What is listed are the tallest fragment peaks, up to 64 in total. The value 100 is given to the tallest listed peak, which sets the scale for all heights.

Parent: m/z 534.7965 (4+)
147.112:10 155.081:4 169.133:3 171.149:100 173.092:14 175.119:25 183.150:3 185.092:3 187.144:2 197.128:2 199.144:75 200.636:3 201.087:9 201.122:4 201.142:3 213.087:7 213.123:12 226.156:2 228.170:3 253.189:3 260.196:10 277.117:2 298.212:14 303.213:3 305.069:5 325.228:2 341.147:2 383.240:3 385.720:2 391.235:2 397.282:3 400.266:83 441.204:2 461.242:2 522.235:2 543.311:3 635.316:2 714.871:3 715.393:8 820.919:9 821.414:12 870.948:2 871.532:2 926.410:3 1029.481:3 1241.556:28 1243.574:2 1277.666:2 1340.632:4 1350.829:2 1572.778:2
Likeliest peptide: VVVVVPDEVDRVDLSDPKR, very strong, 99%
Monoisotopic mass: 2135.1586 Da; Bonds covered: 9 of 18
Labelled peaks: 169.13 is internal VP-28 | 171.15 is a2 | 175.12 is y1 | 185.09 is internal PD-28 | 197.13 is internal VP | 199.14 is b2 | 200.64 is y3^2 | 201.12 is internal LS | 213.09 is internal PD | 226.16 is internal PK | 298.21 is b3 | 303.21 is y2 | 383.24 is y3-17 | 397.28 is b4 | 400.27 is y3 | 543.31 is y9^2 | 714.87 is y12^2 | 820.92 is y14^2 | 821.41 is y14^2+i

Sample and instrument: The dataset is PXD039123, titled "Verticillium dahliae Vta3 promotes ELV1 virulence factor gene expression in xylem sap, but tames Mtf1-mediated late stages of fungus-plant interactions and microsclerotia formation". The sample was taken from Verticillium dahliae JR2. Conditions of this sample: strain: JR2; material: mycelium; medium: potato dextrose medium; time: 5 days growth; extract: GFP-Trap pull-down eluate. Peptides were produced with trypsin as the protease. MS instrument: Q Exactive HF. The software merged each recognised isotope cluster into one peak at charge 1.